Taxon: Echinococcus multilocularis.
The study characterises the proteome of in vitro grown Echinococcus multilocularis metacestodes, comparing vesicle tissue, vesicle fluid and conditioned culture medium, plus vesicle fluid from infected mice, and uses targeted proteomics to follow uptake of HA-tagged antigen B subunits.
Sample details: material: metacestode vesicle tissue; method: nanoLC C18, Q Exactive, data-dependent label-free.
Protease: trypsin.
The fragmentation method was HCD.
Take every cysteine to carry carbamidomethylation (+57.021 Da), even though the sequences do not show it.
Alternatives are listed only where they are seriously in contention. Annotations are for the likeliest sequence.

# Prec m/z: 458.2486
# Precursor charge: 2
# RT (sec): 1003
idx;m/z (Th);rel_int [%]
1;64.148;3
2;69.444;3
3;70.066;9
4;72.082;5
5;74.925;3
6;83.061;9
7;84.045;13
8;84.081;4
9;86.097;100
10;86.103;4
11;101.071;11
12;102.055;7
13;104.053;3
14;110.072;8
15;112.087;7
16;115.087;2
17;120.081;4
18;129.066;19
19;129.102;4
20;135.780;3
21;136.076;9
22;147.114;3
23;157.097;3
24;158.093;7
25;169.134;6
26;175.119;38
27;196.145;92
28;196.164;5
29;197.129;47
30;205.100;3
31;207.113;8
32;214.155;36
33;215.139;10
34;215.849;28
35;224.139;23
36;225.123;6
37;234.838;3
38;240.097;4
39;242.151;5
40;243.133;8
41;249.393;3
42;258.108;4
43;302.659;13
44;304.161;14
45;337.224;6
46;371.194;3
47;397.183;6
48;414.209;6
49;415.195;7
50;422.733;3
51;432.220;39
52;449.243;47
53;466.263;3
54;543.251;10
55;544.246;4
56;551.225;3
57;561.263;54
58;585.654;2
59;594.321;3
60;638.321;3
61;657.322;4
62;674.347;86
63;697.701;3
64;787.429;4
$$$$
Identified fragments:
175.119  y1
304.161  y2
432.220  y3
561.263  y4
674.347  y5
787.429  y6
242.151  b2
158.093  y1-NH3
414.209  y3-H2O
415.195  y3-NH3
543.251  y4-H2O
657.322  y5-NH3
224.139  b2-H2O
225.123  b2-NH3
337.224  b3-H2O
466.263  b4-H2O
594.321  b5-H2O
101.071  a1
214.155  a2
449.243  p-H2O²⁺
215.139  int LE-CO
240.097  int EQ-H2O
243.133  int LE
258.108  int EQ
371.194  int LEQ
84.045  imm. E-H2O
86.097  imm. L/I
102.055  imm. E
112.087  imm. R-NH3
Suggested sequence: QILEQER - confident
Chemical formula: C38H66N12O14
Monoisotopic mass: 914.4821 Da
Precursor mass error: +0.5 ppm
Share of listed intensity explained: 63%
Cleavages seen: 6 of 6
Taxon: Echinococcus multilocularis
Order not fixed by the main ion series: none